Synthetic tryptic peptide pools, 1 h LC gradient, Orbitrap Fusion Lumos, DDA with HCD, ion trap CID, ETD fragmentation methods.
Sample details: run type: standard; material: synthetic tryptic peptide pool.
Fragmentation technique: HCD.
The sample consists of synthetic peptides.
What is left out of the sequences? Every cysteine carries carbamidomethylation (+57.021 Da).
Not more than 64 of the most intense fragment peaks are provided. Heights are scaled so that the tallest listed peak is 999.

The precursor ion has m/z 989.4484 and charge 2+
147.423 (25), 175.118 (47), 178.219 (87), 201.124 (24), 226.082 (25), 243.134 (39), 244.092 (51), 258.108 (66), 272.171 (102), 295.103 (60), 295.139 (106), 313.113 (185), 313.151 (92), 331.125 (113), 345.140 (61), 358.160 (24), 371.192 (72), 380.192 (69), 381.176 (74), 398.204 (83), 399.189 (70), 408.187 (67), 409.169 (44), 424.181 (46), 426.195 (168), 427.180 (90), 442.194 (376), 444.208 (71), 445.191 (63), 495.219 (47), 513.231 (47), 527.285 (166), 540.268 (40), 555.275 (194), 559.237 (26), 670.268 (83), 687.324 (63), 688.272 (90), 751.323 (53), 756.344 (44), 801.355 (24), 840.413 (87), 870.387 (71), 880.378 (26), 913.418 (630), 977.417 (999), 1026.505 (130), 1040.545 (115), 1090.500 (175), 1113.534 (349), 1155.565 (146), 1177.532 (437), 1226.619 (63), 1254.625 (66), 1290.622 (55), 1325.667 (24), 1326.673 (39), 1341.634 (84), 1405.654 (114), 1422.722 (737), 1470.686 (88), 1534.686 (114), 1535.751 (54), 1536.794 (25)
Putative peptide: ENSIEDISLPECTAM[+15.9949]PR
Match confidence: 99%
Formula: C80H132N22O32S2
Precursor error: +0.2 ppm
Share of listed intensity explained: 61%
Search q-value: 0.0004
Observed mass: 1976.882 Da
Marked peaks:
175.118	y1
272.171	y2
751.323	y6
880.378	y7
977.417	y8
1090.500	y9
1177.532	y10
1290.622	y11
1405.654	y12
1534.686	y13
244.092	b2
331.125	b3
444.208	b4
688.272	b6
801.355	b7
527.285	y5-CH4SO
687.324	y6-CH4SO
913.418	y8-CH4SO
1026.505	y9-CH4SO
1113.534	y10-CH4SO
1226.619	y11-CH4SO
1341.634	y12-CH4SO
1470.686	y13-CH4SO
226.082	b2-H2O
313.113	b3-H2O
426.195	b4-H2O
427.180	b4-NH3
670.268	b6-H2O
870.387	b8-H2O
201.124	int(SI)
243.134	int(IE)
358.160	int(IED)
445.191	int(SIED)